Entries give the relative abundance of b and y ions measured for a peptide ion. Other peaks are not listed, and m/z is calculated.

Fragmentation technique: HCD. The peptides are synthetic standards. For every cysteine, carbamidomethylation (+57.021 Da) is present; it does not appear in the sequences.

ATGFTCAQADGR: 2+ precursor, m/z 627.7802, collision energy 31
173.092; 190 b(2) | 175.119; 50 y(1) | 230.114; 30 b(3) | 232.140; 400 y(2) | 347.167; 110 y(3) | 377.182; 40 b(4) |
389.169; 90 y(7)²⁺ | 418.204; 260 y(4) | 439.693; 100 y(8)²⁺ | 513.227; 40 y(9)²⁺ | 541.738; 20 y(10)²⁺ | 546.263; 290 y(5) |
592.262; 40 y(11)²⁺ | 617.300; 470 y(6) | 777.331; 709 y(7) | 878.378; 999 y(8) | 1025.447; 100 y(9) | 1082.468; 420 y(10)

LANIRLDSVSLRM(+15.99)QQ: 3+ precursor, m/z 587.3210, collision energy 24
147.076; 220 y(1) | 185.128; 460 b(2) | 275.135; 20 y(2) | 284.682; 40 b(5)²⁺ | 299.171; 70 b(3) | 346.181; 20 y(5)²⁺ |
389.697; 90 y(6)²⁺ | 398.737; 80 b(7)²⁺ | 422.170; 20 y(3) | 439.232; 40 y(7)²⁺ | 442.253; 170 b(8)²⁺ | 491.788; 130 b(9)²⁺ |
535.304; 120 b(10)²⁺ | 568.357; 20 b(5) | 578.271; 180 y(4) | 669.896; 150 b(12)²⁺ | 674.854; 60 y(11)²⁺ | 691.356; 170 y(5) |
731.396; 100 y(12)²⁺ | 743.414; 200 b(13)²⁺ | 778.388; 689 y(6) | 788.417; 999 y(13)²⁺ | 796.468; 110 b(7) | 807.443; 769 b(14)²⁺ |
823.936; 500 y(14)²⁺ | 877.456; 30 y(7) | 883.500; 370 b(8) | 964.488; 40 y(8) | 982.568; 230 b(9) | 1069.600; 70 b(10)

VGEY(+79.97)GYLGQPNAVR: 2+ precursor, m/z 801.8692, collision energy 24
157.097; 20 b(2) | 175.119; 120 y(1) | 274.187; 60 y(2) | 286.140; 60 b(3) | 345.224; 40 y(3) | 459.267; 20 y(4) |
529.169; 160 b(4) | 556.320; 999 y(5) | 586.191; 50 b(5) | 659.303; 30 y(11)²⁺ | 684.379; 140 y(6) | 723.824; 120 y(12)²⁺ |
741.400; 829 y(7) | 749.254; 160 b(6) | 752.335; 180 y(13)²⁺ | 854.484; 390 y(8) | 862.338; 270 b(7) | 919.360; 60 b(8) |
1017.548; 100 y(9) | 1047.418; 410 b(9) | 1074.569; 210 y(10) | 1258.514; 20 b(11) | 1317.599; 80 y(11) | 1329.551; 40 b(12) |
1428.620; 50 b(13)

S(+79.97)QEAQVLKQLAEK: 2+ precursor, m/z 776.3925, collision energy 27
147.113; 519 y(1) | 276.155; 539 y(2) | 296.064; 180 b(2) | 347.193; 519 y(3) | 425.107; 440 b(3) | 460.277; 280 y(4) |
496.144; 170 b(4) | 528.824; 100 y(9)²⁺ | 564.343; 699 y(10)²⁺ | 588.335; 450 y(5) | 624.203; 110 b(5) | 628.864; 849 y(11)²⁺ |
692.893; 859 y(12)²⁺ | 716.430; 679 y(6) | 723.271; 130 b(6) | 829.514; 999 y(7) | 836.355; 90 b(7) | 928.583; 849 y(8) |
1056.641; 639 y(9) | 1092.509; 90 b(9) | 1127.678; 819 y(10) | 1205.593; 170 b(10) | 1256.721; 210 y(11) | 1276.630; 160 b(11) |
1405.672; 110 b(12)

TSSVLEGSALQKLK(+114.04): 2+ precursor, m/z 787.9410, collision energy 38
189.087; 250 b(2) | 261.156; 619 y(1) | 276.119; 240 b(3) | 374.240; 509 y(2) | 375.187; 180 b(4) | 488.271; 60 b(5) |
502.335; 999 y(3) | 630.393; 220 y(4) | 743.477; 240 y(5) | 814.515; 140 y(6) | 901.547; 120 y(7) | 958.568; 390 y(8) |
1087.611; 280 y(9) | 1200.695; 190 y(10)